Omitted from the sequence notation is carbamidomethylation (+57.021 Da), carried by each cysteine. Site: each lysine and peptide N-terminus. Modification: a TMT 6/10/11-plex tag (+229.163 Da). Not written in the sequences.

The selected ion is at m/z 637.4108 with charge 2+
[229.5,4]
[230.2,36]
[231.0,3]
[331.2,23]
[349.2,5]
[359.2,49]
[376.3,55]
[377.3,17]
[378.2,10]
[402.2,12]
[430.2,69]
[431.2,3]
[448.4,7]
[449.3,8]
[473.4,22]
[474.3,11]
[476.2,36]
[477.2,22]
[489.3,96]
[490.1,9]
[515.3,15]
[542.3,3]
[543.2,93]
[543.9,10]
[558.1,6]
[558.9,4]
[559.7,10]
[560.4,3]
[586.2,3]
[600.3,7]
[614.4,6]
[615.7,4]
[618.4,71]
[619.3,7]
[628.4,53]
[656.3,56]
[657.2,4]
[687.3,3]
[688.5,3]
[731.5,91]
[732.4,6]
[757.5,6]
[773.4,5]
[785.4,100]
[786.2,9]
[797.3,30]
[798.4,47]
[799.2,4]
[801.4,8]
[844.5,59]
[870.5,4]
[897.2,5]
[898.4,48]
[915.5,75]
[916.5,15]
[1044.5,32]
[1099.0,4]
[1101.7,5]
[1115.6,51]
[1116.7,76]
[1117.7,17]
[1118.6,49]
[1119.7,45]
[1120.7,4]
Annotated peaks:
785.4: b5
489.3: y2
543.2: b3
731.5: y4
915.5: y6
618.4: y3
430.2: b2
844.5: y5
656.3: b4
376.3: y1
628.4: parent-H2O++
359.2: b1
898.4: b6
331.2: a1
377.3: y1 13C
916.5: y6 13C
515.3: a3
402.2: a2
786.2: b5 13C
619.3: y3 13C
600.3: y3-H2O
757.5: a5
732.4: y4 13C
657.2: b4 13C
870.5: a6
431.2: b2 13C
Call: EALLELK
Estimated confidence: 90%
Runners-up: EAILELK (10%)
Modifications: only the fixed ones | Share of listed intensity explained: 63% | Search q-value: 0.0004 | Order taken from the database: none

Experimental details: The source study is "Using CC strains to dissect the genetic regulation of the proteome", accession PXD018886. Organism: Mus musculus. Sample conditions: material: liver; strain: Collaborative Cross inbred strains (mixed); mixed: 10 Collaborative Cross mice of both sexes plus pooled reference channel. Digestion enzyme: trypsin. Acquired on Orbitrap Fusion Lumos with CID. Fragment masses are of low resolution, good to about 0.5 m/z.